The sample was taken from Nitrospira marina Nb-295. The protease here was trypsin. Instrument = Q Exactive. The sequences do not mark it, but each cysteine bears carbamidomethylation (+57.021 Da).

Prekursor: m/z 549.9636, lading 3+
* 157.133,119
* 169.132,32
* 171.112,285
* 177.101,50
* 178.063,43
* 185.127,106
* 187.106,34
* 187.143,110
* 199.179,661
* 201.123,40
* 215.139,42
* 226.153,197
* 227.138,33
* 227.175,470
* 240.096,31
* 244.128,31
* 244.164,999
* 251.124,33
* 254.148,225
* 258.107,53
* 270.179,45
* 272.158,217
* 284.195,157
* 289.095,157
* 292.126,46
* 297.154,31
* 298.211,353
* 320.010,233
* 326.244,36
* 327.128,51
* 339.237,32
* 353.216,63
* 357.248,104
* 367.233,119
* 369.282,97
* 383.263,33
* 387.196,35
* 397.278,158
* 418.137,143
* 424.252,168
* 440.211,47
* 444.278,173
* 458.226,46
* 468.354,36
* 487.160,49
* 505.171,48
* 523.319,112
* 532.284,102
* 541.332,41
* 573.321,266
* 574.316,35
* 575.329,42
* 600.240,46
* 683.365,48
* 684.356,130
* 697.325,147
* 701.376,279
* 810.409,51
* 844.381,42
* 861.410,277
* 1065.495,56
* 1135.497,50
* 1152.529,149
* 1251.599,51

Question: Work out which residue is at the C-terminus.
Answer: Residue: lysine (K).

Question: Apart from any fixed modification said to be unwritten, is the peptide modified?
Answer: No modification to report.

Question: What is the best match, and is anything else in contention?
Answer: LIAVVSGFCQESLPK, 99%

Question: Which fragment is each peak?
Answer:
244.164 → y(2) +PK
357.248 → y(3) +L
444.278 → y(4) +S
573.321 → y(5) +E
701.376 → y(6) +Q
861.410 → y(7) +C
1065.495 → y(9) +GF
1152.529 → y(10) +S
1251.599 → y(11) +V
227.175 → b(2) +LI
298.211 → b(3) +A
397.278 → b(4) +V
226.153 → y(2)-H2O
227.138 → y(2)-NH3
339.237 → y(3)-H2O
683.365 → y(6)-H2O
684.356 → y(6)-NH3
844.381 → y(7)-NH3
1135.497 → y(10)-NH3
199.179 → a(2)
369.282 → a(4)
157.133 → int IA-CO
171.112 → int AV
185.127 → int IA
187.106 → int VS
201.123 → int SL
240.096 → int QE-H2O
244.128 → int VSG
258.107 → int QE
270.179 → int AVV
284.195 → int IAV
289.095 → int CQ
292.126 → int SGF
383.263 → int IAVV
418.137 → int CQE
458.226 → int QESL
505.171 → int CQES

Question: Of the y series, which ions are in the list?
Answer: y2, y3, y4, y5, y6, y7, y9, y10 and y11.

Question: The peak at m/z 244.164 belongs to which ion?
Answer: The signal at m/z 244.164 is annotated y(2): the last 2 residues (PK), charge 1+.

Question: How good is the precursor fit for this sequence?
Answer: Calc. m/z 549.9640, error -0.7 ppm.

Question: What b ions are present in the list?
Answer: b2, b3 and b4.